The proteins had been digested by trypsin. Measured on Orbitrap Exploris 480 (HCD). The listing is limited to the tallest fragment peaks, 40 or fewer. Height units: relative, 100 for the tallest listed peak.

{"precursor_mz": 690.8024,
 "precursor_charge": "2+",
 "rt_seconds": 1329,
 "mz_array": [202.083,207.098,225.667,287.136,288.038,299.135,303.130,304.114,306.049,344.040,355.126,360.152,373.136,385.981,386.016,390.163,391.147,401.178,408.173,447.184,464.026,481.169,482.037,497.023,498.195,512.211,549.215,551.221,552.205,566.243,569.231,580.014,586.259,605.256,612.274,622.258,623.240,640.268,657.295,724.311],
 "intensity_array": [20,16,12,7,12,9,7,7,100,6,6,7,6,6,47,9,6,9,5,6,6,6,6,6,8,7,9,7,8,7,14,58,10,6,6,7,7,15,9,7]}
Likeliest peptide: GQTNNAASASASNST (confidence 99%)
Elemental formula: C51H85N19O26
Matched intensity: 30%
Bonds covered: 7 of 14
Protein match: Glycogen synthase kinase-3 beta (GSK3B, P49841)
Location: 406-420
Organism: Homo sapiens
Neutral mass: 1379.590 Da
Order not fixed by the main ion series: G1-T3, N5-A6, S8-A9, S10-A11, S12-N13, S14-T15
Fragment annotation:
y2: 207.098
b7-NH3: 640.268
b6-NH3: 569.231
b6: 586.259
y4-H2O: 390.163
b7: 657.295
b4: 401.178
y6-NH3: 549.215
b5-NH3: 498.195
y3-H2O: 303.130
y6: 566.243
y8: 724.311
int SASN: 360.152
y3-NH3: 304.114
b3: 287.136
y4-NH3: 391.147
y4: 408.173